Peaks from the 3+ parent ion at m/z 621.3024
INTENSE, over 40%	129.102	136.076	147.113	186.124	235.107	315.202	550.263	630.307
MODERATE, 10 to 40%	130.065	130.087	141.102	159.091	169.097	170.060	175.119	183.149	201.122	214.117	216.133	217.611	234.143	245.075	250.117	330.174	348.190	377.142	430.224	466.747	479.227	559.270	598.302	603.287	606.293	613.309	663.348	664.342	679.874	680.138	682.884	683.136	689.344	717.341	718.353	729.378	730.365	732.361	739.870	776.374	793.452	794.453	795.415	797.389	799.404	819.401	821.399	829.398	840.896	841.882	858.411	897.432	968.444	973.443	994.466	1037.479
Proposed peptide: SKNPWYIDEVAEDPAK (secure, 99%)
Modified residues: none; Calculated monoisotopic mass: 1860.8894 Da; Error: -2.2 ppm; Bond coverage: 13 of 15; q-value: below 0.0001; Taxon: Mus musculus; Precursor neutral mass: 1860.885 Da; Order not fixed by the main ion series: S1-K2, P14-A15
Matched peaks:
129.10	y1-H2O
130.09	y1-NH3
136.08	immonium Y
147.11	y1
159.09	immonium W
201.12	y2-NH3
214.12	b4^2
216.13	b2
315.20	y3
330.17	b3
430.22	y4
559.27	y5
613.31	b5
630.31	y6
718.35	y12^2
729.38	y7
776.37	b6
858.41	y8
973.44	y9

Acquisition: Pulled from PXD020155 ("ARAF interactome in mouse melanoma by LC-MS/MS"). Sample origin: Mus musculus. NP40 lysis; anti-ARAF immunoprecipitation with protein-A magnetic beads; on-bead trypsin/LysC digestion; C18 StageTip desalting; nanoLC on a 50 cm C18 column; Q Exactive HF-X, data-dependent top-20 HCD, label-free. Recorded for this sample: strain: NRAS-mutated mouse melanoma cells; material: cultured melanoma cells; medium: HAM F-12 with 10% fetal bovine serum; extract: anti-ARAF immunoprecipitation, on-bead tryptic digest. The peptides result from digestion with trypsin. The fragmentation method was HCD, and the measurements were made on Q Exactive HF-X.